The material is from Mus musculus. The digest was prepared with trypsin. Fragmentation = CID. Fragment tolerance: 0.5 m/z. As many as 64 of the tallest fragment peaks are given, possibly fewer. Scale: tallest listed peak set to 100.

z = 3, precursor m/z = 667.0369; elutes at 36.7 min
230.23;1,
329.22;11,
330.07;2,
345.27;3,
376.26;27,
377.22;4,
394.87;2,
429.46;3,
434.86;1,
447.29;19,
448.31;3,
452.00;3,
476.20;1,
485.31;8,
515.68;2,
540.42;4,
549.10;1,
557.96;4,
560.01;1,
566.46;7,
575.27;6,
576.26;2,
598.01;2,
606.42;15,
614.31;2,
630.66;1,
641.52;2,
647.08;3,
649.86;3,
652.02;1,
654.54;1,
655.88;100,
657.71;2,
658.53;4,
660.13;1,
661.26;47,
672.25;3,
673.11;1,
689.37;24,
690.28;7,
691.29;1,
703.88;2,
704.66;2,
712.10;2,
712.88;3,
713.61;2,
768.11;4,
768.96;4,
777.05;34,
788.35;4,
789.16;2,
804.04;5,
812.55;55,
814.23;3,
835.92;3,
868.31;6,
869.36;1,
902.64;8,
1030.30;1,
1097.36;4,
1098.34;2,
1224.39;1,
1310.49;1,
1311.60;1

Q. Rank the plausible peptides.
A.
1) [TMT6plex]-VPGADAQTQNVNQAK[TMT6plex]	0.99

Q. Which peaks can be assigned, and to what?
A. b1 329.22, y4 2+ 345.27, y1 376.26, y1 isotope 377.22, y5 2+ 394.87, y2 447.29, y2 isotope 448.31, y6 2+ 452.00, b8 2+ 485.31, y7 2+ 515.68, b9-H2O 2+ 540.42, y8 2+ 566.46, y3 575.27, y3 isotope 576.26, b10 2+ 606.42, b11 2+ 655.88, parent-H2O 3+ 661.26, y4 689.37, y4 isotope 690.28, b12 2+ 712.88, b13 2+ 777.05, y5 788.35, y5 isotope 789.16, b14 2+ 812.55, y14 2+ 835.92, b7 868.31, b7 isotope 869.36, y6 902.64, b9 1097.36, b9 isotope 1098.34

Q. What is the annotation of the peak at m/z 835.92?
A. The peak at m/z 835.92 is assigned to y14 2+, which represents the last 14 residues (PGADAQTQNVNQAK), charge 2+.

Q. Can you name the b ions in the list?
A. b1, b7, b8, b9, b10, b11, b12, b13 and b14.